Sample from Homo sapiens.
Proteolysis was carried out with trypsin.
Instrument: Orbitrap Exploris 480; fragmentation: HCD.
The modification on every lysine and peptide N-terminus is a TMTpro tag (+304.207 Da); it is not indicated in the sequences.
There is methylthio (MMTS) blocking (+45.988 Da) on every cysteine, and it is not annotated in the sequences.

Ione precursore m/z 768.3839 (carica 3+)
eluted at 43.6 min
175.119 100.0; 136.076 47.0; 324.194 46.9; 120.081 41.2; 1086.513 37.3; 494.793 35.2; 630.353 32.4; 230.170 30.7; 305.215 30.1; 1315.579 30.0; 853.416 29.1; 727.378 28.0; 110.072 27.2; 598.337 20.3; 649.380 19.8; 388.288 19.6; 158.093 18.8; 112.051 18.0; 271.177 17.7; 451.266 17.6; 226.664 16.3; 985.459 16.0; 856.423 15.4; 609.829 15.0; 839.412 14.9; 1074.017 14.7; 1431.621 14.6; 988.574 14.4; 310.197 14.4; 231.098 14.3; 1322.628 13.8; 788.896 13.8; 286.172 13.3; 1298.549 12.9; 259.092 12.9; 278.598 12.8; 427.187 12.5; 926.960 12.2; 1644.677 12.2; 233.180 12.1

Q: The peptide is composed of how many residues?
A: A total of 16 residues.

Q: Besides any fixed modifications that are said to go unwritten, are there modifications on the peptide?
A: No.

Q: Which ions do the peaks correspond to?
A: 120.081: immonium F | 136.076: immonium Y | 158.093: y_1-NH3+ | 175.119: y_1+ | 231.098: int(TE) | 259.092: int(EE) | 271.177: y_2-NH3+ | 305.215: tag ion | 324.194: b_3++ | 451.266: y_3+ | 494.793: b_6++ | 598.337: y_4+ | 630.353: b_3-NH3+ | 727.378: y_5+ | 788.896: b_11++ | 853.416: b_12++ | 856.423: y_6+ | 985.459: y_7+ | 988.574: b_6+ | 1086.513: y_8+ | 1298.549: y_10-NH3+ | 1315.579: y_10+

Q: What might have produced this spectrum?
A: RGEIIDNDTEEEFYLR
How sure: high, 99%

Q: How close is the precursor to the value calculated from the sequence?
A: m/z calculated: 768.3873. Resulting error: -4.5 ppm.

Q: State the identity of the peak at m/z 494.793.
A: The identity of the m/z 494.793 peak is b_6++: the first 6 residues (RGEIID), charge 2+.

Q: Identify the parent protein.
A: Beta-catenin-like protein 1 (CTNNBL1, Q8WYA6), residues 469 to 484.